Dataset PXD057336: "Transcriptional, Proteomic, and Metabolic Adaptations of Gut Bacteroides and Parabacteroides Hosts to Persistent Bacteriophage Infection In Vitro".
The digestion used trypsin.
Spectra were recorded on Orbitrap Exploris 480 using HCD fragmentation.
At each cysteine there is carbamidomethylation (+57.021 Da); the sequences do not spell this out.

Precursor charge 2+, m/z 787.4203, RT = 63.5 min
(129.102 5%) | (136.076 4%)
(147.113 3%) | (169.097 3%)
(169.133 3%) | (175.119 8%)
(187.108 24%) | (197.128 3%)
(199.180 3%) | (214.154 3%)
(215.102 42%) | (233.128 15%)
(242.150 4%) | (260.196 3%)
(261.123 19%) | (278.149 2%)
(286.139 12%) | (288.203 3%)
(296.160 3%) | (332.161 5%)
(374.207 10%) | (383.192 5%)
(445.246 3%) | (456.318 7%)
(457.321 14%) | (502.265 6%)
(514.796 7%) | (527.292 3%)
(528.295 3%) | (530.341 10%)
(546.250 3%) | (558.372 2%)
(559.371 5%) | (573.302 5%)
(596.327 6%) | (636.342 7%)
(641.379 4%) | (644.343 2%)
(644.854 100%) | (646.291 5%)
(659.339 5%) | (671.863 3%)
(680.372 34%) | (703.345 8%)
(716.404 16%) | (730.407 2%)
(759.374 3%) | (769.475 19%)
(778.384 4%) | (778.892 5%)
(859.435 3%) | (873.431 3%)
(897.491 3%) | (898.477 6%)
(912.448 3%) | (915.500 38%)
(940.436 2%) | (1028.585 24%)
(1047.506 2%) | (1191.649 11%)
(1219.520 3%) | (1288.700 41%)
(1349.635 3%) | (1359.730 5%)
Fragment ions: 175.12: y1, 288.20: y2, 530.34: y4, 716.40: y6, 915.50: y8, 1028.59: y9, 514.80: y9^2, 1191.65: y10, 596.33: y10^2, 1288.70: y11, 644.85: y11^2, 1359.73: y12, 680.37: y12^2, 215.10: b2, 286.14: b3, 383.19: b4, 546.25: b5, 659.34: b6, 897.49: y8-H2O, 898.48: y8-NH3, 636.34: y11-NH3^2, 671.86: y12-NH3^2, 912.45: b9-NH3, 187.11: a2, 169.10: int AP, 214.15: int LQ-CO, 233.13: int PY-CO, 242.15: int LQ, 261.12: int PY, 332.16: int APY, 374.21: int PYL, 445.25: int APYL, 502.27: int PYLQ, 573.30: int PYLQA, 644.34: int PYLQAA, 136.08: immonium Y
Putative peptide: DVAPYLQAADNKLR
How sure: firm, 99%
Theoretical neutral mass: 1572.8260 Da; Precursor error: +0.0 ppm; Bonds covered: 9 of 13; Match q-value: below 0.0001; Neutral mass: 1572.826 Da; Order taken from the database: D1-V2, Q7-A8, A9-D10, N11-K12
Likely interfering peptide: ILGSGTSTGVPEIGCK, charge 2, m/z 788.41; its peaks: 147.11: y1, 703.35: y6, 859.44: y8, 1047.51: y10, 1349.64: y14